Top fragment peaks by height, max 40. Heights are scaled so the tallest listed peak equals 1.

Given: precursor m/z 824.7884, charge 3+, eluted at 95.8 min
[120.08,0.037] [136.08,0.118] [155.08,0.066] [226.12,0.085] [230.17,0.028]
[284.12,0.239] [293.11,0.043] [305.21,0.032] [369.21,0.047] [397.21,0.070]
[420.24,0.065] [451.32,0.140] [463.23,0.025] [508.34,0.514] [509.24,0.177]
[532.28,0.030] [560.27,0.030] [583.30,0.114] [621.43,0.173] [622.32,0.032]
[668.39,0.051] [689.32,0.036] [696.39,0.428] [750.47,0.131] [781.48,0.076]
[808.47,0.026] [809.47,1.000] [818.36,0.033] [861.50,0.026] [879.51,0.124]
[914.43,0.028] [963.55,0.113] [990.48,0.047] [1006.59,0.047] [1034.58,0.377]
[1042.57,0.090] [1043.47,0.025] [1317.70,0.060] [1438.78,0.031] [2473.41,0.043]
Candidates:
- (tmtpro)-DYLLPGAPADLYEELGK(tmtpro) (99%)
Molecular formula: C102[13C]14H180N20[15N]4O34 | Calculated mass: 2471.3445 Da | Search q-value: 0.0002 | From protein: Divergent protein kinase domain 1B (Dipk1b, Q5FVL3) | Neutral mass: 2471.343 Da
Fragment ions:
[120.08,0.037](?) [136.08,0.118](imm(Y)) [155.08,0.066](PG internal) [226.12,0.085](PGA internal) [230.17,0.028](?)
[284.12,0.239](PAD internal) [293.11,0.043](YE internal) [305.21,0.032](whole tag) [369.21,0.047](?) [397.21,0.070](PADL internal)
[420.24,0.065](b1) [451.32,0.140](y1) [463.23,0.025](?) [508.34,0.514](y2) [509.24,0.177](PGAPAD internal)
[532.28,0.030](?) [560.27,0.030](PADLY internal) [583.30,0.114](b2) [621.43,0.173](y3) [622.32,0.032](?)
[668.39,0.051](a3) [689.32,0.036](PADLYE internal) [696.39,0.428](b3) [750.47,0.131](y4) [781.48,0.076](a4)
[808.47,0.026](?) [809.47,1.000](b4) [818.36,0.033](?) [861.50,0.026](y5-H2O) [879.51,0.124](y5)
[914.43,0.028](?) [963.55,0.113](b6) [990.48,0.047](?) [1006.59,0.047](a7) [1034.58,0.377](b7)
[1042.57,0.090](y6) [1043.47,0.025](?) [1317.70,0.060](b10) [1438.78,0.031](y10) [2473.41,0.043](?)

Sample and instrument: The sample derives from Rattus norvegicus. Sample details: material: hippocampus; time: aged (70 weeks old at start); tmt mix: ethanol gavage and water gavage rats; fraction: 24. Digestion enzyme: trypsin. Recorded on Q Exactive HF.